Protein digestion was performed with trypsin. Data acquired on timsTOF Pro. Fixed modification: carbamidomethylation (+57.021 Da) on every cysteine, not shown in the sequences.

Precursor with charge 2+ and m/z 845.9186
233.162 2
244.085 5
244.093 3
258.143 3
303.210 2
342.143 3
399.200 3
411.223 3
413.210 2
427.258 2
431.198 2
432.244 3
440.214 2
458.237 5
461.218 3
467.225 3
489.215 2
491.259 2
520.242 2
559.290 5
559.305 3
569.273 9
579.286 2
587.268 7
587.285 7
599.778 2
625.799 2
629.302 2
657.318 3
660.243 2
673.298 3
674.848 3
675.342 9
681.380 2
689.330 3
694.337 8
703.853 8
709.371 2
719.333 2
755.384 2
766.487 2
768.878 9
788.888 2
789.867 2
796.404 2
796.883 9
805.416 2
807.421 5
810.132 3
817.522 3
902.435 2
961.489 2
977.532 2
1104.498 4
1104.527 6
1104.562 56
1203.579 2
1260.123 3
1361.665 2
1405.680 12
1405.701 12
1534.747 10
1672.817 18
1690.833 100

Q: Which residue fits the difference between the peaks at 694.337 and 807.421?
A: That is a gap of 113.084, so it matches leucine or isoleucine (L/I) (residue mass 113.084).

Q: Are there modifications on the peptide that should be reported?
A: The answer is no.

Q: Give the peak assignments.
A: {"432.244": "y4", "694.337": "y6", "807.421": "y7", "1104.562": "y10", "674.848": "y12^2", "1405.701": "y13", "1534.747": "y14", "440.214": "b5", "587.285": "b6", "755.384": "b8", "569.273": "b6-H2O", "258.143": "a3", "559.290": "a6", "1690.833": "parent", "244.093": "int(GEG)", "399.200": "int(GPFP)", "411.223": "int(PAEL)"}

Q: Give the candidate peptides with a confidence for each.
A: VGEGPFPAELFDEVGK (prob. 99%)

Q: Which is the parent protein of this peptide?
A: Adenylosuccinate synthetase (purA, B8H3C9), residues 271 to 286.

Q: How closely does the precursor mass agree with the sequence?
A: We calculate m/z 845.9198, so the error is -1.4 ppm.